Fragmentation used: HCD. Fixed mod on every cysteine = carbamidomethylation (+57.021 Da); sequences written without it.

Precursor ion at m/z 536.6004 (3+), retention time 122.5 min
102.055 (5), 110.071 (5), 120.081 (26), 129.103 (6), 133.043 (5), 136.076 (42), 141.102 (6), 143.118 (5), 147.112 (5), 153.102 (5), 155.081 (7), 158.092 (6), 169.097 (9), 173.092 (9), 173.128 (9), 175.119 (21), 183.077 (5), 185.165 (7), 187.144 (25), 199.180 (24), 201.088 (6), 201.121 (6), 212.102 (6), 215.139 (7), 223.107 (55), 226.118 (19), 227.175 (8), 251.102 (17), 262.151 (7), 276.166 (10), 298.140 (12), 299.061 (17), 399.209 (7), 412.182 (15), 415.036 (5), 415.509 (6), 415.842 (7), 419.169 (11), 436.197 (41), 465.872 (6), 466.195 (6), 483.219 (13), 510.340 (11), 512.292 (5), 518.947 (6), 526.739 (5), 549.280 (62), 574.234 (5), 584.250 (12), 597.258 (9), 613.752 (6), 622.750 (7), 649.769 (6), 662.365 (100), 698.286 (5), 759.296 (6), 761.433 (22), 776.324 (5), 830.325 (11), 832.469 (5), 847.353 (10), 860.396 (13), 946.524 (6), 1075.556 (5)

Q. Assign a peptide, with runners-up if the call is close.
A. SYNPAENAVLLCTR
Conf.: secure, 99%

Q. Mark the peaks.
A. y1 175.12, y2 276.17, y3 436.20, y4 549.28, y5 662.37, y6 761.43, y7 832.47, y9 1075.56, b2 251.10, b7 776.32, b8 847.35, y1-17 158.09, y3-17 419.17, b7-17 759.30, b8-17 830.33, a2 223.11, PA-28 internal 141.10, PA internal 169.10, AE-28 internal 173.09, AE-18 internal 183.08, LL-28 internal 199.18, AE internal 201.09, NP internal 212.10, LL internal 227.18, PAE internal 298.14, NPAE internal 412.18, PAENA internal 483.22, Imm-E 102.06, Imm-C(cam) 133.04, Imm-Y 136.08

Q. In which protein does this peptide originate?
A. Coatomer subunit alpha (COPA, P53621), residues 369 to 382.

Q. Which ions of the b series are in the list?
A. b2, b7 and b8.

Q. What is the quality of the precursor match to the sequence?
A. m/z calculated: 536.5997. Resulting error: +1.3 ppm.

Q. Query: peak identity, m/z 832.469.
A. At m/z 832.469: y7, corresponding to the last 7 residues (AVLLCTR), charge 1+.